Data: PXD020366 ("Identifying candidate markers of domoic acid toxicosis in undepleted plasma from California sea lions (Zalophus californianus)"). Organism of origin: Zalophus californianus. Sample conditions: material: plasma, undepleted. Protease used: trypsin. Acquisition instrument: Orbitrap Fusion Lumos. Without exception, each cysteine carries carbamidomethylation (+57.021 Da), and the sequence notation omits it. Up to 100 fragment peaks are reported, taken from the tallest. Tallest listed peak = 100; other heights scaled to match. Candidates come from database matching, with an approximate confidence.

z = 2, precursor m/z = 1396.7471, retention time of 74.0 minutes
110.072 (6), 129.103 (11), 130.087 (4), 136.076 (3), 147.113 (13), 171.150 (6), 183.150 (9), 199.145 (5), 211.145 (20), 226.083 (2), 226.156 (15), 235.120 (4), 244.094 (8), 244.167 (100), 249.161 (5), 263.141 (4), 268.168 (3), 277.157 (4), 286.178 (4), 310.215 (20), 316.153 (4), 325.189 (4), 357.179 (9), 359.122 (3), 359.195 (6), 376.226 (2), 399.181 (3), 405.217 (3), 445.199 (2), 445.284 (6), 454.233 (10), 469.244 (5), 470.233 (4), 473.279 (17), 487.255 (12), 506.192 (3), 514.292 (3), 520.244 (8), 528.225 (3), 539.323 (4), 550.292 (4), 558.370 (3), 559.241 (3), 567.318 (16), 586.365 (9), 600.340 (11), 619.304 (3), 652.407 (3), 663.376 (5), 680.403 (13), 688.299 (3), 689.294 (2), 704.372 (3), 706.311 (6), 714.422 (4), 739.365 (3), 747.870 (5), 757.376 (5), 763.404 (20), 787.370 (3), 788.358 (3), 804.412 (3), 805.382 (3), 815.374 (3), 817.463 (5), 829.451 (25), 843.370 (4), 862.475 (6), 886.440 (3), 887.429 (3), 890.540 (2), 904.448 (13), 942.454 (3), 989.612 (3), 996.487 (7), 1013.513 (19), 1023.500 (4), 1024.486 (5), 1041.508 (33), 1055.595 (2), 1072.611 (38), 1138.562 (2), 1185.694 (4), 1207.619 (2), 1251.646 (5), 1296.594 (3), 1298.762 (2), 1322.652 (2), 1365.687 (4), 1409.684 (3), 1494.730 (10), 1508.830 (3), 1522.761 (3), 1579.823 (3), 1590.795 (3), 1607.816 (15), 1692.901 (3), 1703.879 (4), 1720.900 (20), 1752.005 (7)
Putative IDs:
#1 VVSLDENFHPLNELIPLVYIQDPK	very strong
Chemical formula: C130H202N30O38
Monoisotopic mass: 2791.4796 Da
Matched intensity: 84%
Backbone bonds with an ion: 19 of 23
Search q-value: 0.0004
Identified fragments:
- 147.113: y1
- 244.167: y2
- 359.195: y3
- 487.255: y4
- 600.340: y5
- 763.404: y6
- 862.475: y7
- 1072.611: y9
- 1185.694: y10
- 714.422: y12^2+
- 1752.005: y15
- 199.145: b2
- 286.178: b3
- 514.292: b5
- 757.376: b7
- 904.448: b8
- 1041.508: b9
- 1138.562: b10
- 1251.646: b11
- 1365.687: b12
- 1494.730: b13
- 747.870: b13^2+
- 1607.816: b14
- 804.412: b14^2+
- 1720.900: b15
- 129.103: y1-H2O
- 130.087: y1-NH3
- 226.156: y2-H2O
- 469.244: y4-H2O
- 470.233: y4-NH3
- 268.168: b3-H2O
- 739.365: b7-H2O
- 886.440: b8-H2O
- 887.429: b8-NH3
- 1023.500: b9-H2O
- 1024.486: b9-NH3
- 1590.795: b14-NH3
- 1703.879: b15-NH3
- 171.150: a2
- 1013.513: a9
- 1579.823: a14
- 1692.901: a15
- 183.150: PL-CO internal
- 211.145: PL internal
- 226.083: EN-H2O internal
- 235.120: HP internal
- 244.094: EN internal
- 249.161: YI-CO internal
- 263.141: VY internal
- 277.157: YI internal
- 310.215: PLV internal
- 316.153: SLD internal
- 325.189: PLN internal
- 357.179: LNE internal
- 359.122: DEN internal
- 376.226: LVY internal
- 399.181: NFH internal
- 405.217: YIQ internal
- 445.199: SLDE internal
- 454.233: PLNE internal
- 473.279: PLVY internal
- 506.192: DENF internal
- 520.244: YIQD internal
- 528.225: ENFH internal
- 567.318: PLNEL internal
- 586.365: PLVYI internal
- 680.403: PLNELI internal
- 110.072: Imm-H
- 136.076: Imm-Y